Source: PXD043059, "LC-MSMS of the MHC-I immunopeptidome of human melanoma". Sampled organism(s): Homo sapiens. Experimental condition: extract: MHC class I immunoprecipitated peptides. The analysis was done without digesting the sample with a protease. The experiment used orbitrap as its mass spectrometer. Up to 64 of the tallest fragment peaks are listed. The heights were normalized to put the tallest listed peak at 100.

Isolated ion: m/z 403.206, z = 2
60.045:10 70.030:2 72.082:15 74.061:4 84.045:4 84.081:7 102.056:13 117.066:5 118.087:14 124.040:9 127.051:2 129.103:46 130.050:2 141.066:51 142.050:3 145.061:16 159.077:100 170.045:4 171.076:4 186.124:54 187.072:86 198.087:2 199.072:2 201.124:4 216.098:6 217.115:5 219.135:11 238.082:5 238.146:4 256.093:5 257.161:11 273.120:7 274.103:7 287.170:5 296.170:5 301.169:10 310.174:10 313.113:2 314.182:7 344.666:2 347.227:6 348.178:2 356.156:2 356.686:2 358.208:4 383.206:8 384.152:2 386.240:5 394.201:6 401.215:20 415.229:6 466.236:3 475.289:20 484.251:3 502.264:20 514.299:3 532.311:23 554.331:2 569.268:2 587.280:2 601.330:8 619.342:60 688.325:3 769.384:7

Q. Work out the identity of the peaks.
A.
| m/z | ion |
|---|---|
| 118.087 | y1 |
| 219.135 | y2 |
| 347.227 | y3 |
| 475.289 | y5 |
| 238.146 | y5++ |
| 532.311 | y6 |
| 619.342 | y7 |
| 310.174 | y7++ |
| 187.072 | b2 |
| 274.103 | b3 |
| 587.280 | b7 |
| 688.325 | b8 |
| 344.666 | b8++ |
| 201.124 | y2-H2O |
| 386.240 | y4-H2O |
| 514.299 | y6-H2O |
| 601.330 | y7-H2O |
| 301.169 | y7-H2O++ |
| 256.093 | b3-H2O |
| 313.113 | b4-H2O |
| 384.152 | b5-H2O |
| 569.268 | b7-H2O |
| 159.077 | a2 |
| 394.201 | precursor-H2O++ |
| 117.066 | internal SG-CO |
| 127.051 | internal SG-H2O |
| 145.061 | internal SG |
| 186.124 | internal GK |
| 198.087 | internal SGA-H2O |
| 216.098 | internal SGA |
| 257.161 | internal AGK |
| 273.120 | internal SGAG |
| 287.170 | internal GKT |
| 314.182 | internal GAGK |
| 358.208 | internal AGKT |
| 60.045 | immonium S |
| 72.082 | immonium V |
| 74.061 | immonium T |
| 84.045 | immonium E-H2O |
| 84.081 | immonium K-NH3 |
| 102.056 | immonium E |

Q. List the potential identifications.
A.
  GESGAGKTV (firm)